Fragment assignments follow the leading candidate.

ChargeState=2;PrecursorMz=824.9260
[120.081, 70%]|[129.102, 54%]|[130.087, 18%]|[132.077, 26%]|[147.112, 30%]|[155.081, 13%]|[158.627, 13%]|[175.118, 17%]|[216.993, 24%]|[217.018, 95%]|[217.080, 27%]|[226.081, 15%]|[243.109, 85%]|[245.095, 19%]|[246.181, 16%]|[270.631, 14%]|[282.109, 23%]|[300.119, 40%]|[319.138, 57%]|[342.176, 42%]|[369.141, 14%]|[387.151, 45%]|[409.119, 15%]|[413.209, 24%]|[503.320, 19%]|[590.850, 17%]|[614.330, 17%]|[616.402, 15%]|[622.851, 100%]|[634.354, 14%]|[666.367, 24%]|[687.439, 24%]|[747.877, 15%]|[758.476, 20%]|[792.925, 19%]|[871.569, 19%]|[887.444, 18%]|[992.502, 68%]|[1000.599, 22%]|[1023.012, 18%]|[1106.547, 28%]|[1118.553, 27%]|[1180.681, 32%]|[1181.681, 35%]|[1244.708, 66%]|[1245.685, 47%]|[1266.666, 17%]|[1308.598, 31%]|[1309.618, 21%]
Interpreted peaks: 147.112 y1 | 246.181 y2 | 503.320 y4 | 616.402 y5 | 687.439 y6 | 758.476 y7 | 871.569 y8 | 1000.599 y9 | 1244.708 y11 | 622.851 y11++ | 666.367 y12++ | 217.080 b2 | 129.102 y1-H2O | 130.087 y1-NH3 | 590.850 y11-CH4SO++ | 614.330 y11-NH3++ | 300.119 b3-H2O | 387.151 b4-H2O | 792.925 p-CH4SO++
Peptide call: DTTSPM[Oxidation]ELAALEKVK
Confidence: confident, 99%
Mods: oxidation on M6 | Molecular formula: C70H121N17O26S | Matched intensity: 39% | From protein: Phosphofurin acidic cluster sorting protein 1 (Pacs1, Q8K212) | Position in protein: 425-439 | Taxon: Mus musculus | Measured neutral mass: 1647.837 Da

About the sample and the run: Sample: Mus musculus. Experimental condition: strain: NRAS-mutated mouse melanoma cells; material: cultured melanoma cells; medium: HAM F-12 with 10% fetal bovine serum; extract: anti-ARAF immunoprecipitation, on-bead tryptic digest. Enzyme used for proteolysis: trypsin. The peptide ions were fragmented by HCD; the mass spectrometer was Q Exactive HF-X.